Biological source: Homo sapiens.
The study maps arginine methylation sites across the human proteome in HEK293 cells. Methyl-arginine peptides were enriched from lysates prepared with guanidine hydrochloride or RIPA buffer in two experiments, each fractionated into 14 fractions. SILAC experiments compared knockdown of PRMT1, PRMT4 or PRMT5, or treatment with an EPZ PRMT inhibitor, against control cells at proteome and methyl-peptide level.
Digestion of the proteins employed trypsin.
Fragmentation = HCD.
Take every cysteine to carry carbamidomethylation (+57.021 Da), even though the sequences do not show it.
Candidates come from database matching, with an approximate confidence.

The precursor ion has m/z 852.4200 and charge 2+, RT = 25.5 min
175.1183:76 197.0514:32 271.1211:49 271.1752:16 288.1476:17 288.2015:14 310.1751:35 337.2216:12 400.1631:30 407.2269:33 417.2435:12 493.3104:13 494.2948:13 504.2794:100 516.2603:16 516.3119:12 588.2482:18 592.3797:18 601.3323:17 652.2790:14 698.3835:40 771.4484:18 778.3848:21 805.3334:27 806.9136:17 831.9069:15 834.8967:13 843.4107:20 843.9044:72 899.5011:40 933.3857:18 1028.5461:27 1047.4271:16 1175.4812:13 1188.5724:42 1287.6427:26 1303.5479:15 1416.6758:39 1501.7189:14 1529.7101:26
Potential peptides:
- MREVCEQNQQLLR | confident
Modifications: only the fixed ones | Elemental formula: C68H118N24O23S2 | Calculated monoisotopic mass: 1702.8243 Da | Mass error: +0.7 ppm | Precursor neutral mass: 1702.825 Da | Order taken from the database: M1-R2
Interpreted peaks:
y1: 175.1183
b2-NH3: 271.1211
y2-NH3: 271.1752
b2: 288.1476
y2: 288.2015
b3-NH3: 400.1631
b4: 516.2603
b9++: 588.2482
b10++: 652.2790
y6: 771.4484
y12-NH3++: 778.3848
b6: 805.3334
parent-H2O++: 843.4107
parent-NH3++: 843.9044
y7: 899.5011
b7: 933.3857
y8: 1028.5461
b8: 1047.4271
b9: 1175.4812
y9: 1188.5724
y10: 1287.6427
b10: 1303.5479
y11: 1416.6758
a12: 1501.7189
b12: 1529.7101